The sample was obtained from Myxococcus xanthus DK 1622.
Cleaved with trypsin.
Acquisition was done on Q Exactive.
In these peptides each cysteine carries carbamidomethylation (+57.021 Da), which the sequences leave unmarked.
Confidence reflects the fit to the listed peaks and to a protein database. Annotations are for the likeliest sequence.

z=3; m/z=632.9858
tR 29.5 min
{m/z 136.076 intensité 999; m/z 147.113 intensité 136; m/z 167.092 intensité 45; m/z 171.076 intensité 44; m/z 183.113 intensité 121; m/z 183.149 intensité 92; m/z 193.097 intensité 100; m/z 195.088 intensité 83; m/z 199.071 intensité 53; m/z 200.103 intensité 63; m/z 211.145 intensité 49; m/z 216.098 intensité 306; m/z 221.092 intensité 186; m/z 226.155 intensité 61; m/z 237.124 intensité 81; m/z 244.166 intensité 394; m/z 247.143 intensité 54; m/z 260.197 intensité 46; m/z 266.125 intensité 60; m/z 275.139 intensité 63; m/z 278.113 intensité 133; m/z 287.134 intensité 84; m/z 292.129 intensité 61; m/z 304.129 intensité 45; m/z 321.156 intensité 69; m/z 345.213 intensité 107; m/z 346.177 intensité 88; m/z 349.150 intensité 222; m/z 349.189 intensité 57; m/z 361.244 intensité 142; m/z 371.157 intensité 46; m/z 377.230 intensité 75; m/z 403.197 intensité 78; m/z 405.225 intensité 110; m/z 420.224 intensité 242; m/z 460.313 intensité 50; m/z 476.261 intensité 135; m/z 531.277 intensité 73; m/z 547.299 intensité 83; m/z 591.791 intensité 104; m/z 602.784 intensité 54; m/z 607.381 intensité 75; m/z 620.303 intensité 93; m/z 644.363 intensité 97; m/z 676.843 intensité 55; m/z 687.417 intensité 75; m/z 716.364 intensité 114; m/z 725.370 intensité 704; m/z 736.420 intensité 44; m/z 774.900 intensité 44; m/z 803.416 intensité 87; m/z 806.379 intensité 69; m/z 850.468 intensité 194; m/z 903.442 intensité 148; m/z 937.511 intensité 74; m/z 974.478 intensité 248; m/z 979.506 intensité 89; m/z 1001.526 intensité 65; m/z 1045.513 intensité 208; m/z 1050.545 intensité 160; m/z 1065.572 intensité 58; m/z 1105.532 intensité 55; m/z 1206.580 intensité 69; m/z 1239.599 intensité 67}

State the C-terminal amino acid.
K, lysine.

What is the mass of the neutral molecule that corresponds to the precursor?
In daltons, 1895.936, from (m/z − 1.00728) × 3.

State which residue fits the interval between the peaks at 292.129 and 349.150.
They sit 57.021 apart, and that matches glycine (G) (residue mass 57.021).

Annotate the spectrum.
y1 +K at 147.113 | y2 +P at 244.166 | y3 +T at 345.213 | y5 +GE at 531.277 | y6 +L at 644.363 | y9 +GSD at 903.442 | y10 +A at 974.478 | y11 +A at 1045.513 | y12 2+ +H at 591.791 | y13 +G at 1239.599 | y13 2+ at 620.303 | y14 2+ +L at 676.843 | y15 2+ +P at 725.370 | y16 2+ +V at 774.900 | y17 2+ +G at 803.416 | b3 +AGY at 292.129 | b4 +G at 349.150 | y2-H2O at 226.155 | y15-H2O 2+ at 716.364 | a4 at 321.156 | internal GH-CO at 167.092 | internal PL-CO at 183.149 | internal GY-CO at 193.097 | internal GH at 195.088 | internal AAG at 200.103 | internal PL at 211.145 | internal GY at 221.092 | internal GHA at 266.125 | internal GYG at 278.113 | internal PLGH at 405.225 | internal PLGHA at 476.261 | internal PLGHAA at 547.299 | immonium Y at 136.076

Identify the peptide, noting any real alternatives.
AGYGVPLGHAAGSDLGETPK (confidence 99%)
Probable co-eluting peptide: TNAENEFVTIK [z=2] - b2 at 216.098 | y2 at 260.197 | b3 at 287.134 | y3 at 361.244 | y4 at 460.313 | y5 at 607.381 | y6 at 736.420 | y7 at 850.468 | y8 at 979.506 | y9 at 1050.545